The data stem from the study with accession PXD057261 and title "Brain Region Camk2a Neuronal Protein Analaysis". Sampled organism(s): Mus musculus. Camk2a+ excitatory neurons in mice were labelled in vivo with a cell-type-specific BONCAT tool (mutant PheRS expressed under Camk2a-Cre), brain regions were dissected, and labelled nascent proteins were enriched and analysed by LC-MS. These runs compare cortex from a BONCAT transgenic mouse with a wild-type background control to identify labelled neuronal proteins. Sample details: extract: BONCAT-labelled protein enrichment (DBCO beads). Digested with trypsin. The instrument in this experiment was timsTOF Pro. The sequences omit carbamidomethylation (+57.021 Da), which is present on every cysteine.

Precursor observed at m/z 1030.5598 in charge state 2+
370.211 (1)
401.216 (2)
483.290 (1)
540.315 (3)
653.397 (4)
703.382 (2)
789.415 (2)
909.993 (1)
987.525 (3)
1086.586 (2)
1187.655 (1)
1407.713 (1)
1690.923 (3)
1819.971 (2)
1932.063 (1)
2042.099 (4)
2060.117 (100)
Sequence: GAIQLGIGYTVGNLSSKPER
Confidence: firm, 99%
Modifications: none | Formula: C90H150N26O29 | Precursor error: -0.6 ppm | Intensity explained: 95% | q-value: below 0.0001 | From protein: Phosphatidylinositol 4-phosphate 5-kinase type-1 gamma (Pip5k1c, O70161) | Residues: 81-100 | Species: Mus musculus | Measured neutral mass: 2059.105 Da | Stretches of unproven order: G1-A2, G8-Y9, G12-L14, S15-K17, P18-R20
Peak identities: b4+ = 370.21; y3+ = 401.22; b5+ = 483.29; b6+ = 540.32; b7+ = 653.40; y6+ = 703.38; y15++ = 789.42; y17++ = 909.99; y9+ = 987.53; y10+ = 1086.59; y11+ = 1187.66; y13+ = 1407.71; y16+ = 1690.92; y18+ = 1932.06; precursor+ = 2060.12